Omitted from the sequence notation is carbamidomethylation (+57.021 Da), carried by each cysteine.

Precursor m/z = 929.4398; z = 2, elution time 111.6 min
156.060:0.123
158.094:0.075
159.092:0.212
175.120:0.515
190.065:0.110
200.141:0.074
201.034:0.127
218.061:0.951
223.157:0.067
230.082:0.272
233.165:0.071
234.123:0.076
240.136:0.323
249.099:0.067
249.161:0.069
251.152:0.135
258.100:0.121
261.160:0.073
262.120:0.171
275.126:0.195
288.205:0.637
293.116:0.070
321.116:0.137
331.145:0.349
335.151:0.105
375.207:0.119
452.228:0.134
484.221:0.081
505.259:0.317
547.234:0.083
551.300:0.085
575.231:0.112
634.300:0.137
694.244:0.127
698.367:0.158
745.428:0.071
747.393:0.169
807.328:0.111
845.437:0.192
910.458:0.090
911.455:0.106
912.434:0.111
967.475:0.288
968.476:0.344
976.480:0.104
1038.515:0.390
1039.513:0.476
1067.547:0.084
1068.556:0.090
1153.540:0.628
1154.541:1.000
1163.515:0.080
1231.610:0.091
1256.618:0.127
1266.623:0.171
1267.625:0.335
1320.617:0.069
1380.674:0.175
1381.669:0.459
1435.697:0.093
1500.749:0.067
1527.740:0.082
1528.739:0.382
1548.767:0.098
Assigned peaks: 175.120 = y1 +R; 335.151 = y2 +C; 505.259 = y4 +GL; 634.300 = y5 +E; 747.393 = y6 +L; 910.458 = y7 +Y; 967.475 = y8 +G; 1038.515 = y9 +A; 1153.540 = y10 +D; 1266.623 = y11 +I; 1380.674 = y12 +N; 1527.740 = y13 +F; 218.061 = b2 +GC; 331.145 = b3 +I; 158.094 = y1-17; 575.231 = b5-17; 190.065 = a2; 375.207 = internal-IFN; 968.476 = y8 M+1; 1039.513 = y9 M+1
Leading candidate: GCIFNIDAGYLEGLCR
Confidence: 99%
Mods: only the fixed ones
Elemental formula: C80H124N22O25S2
Theoretical neutral mass: 1856.8549 Da
Intensity explained: 43%
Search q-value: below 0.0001
Source protein: V-type proton ATPase subunit (732966, Q1HPX1)
Order taken from the database: G1-C2, G13-L14

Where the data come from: The material is from Bombyx mori. Recorded for this sample: material: whole animal; time: egg, freshly laid (white); stage: egg. The enzyme used for digestion was trypsin. Instrument: Orbitrap Exploris 480 (fragmentation by HCD).